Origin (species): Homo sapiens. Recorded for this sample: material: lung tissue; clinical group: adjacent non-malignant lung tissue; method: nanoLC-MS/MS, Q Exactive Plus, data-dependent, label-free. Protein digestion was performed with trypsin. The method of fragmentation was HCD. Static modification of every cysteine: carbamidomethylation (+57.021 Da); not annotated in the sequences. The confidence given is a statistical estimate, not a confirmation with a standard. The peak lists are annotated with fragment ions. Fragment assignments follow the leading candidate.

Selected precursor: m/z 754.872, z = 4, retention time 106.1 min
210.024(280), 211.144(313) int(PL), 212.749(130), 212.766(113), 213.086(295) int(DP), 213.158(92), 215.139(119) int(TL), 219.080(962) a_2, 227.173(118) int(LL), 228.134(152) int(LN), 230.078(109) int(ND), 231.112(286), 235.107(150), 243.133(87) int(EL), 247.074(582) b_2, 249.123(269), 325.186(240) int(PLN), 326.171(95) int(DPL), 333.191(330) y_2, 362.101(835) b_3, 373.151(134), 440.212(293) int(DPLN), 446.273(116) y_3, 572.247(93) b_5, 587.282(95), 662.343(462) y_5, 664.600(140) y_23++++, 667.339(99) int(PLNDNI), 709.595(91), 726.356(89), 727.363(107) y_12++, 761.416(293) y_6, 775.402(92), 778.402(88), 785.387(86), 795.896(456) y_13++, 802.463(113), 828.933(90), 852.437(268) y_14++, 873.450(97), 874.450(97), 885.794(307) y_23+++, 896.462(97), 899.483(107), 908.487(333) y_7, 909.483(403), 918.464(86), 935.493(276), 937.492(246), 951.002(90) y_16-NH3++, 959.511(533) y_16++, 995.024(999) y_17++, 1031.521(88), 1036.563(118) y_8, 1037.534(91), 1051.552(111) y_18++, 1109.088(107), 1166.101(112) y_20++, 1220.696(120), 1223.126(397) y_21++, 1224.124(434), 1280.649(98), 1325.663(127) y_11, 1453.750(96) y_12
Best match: N[Deamidated]MDPLNDNIATLLHQSSDKFVSELWK, secure, 99%
PTMs: deamidation on N1
Elemental formula: C133H206N34O44S
Explained intensity: 68%
Protein match: Myosin-9 (MYH9, P35579)
Neutral mass: 3015.459 Da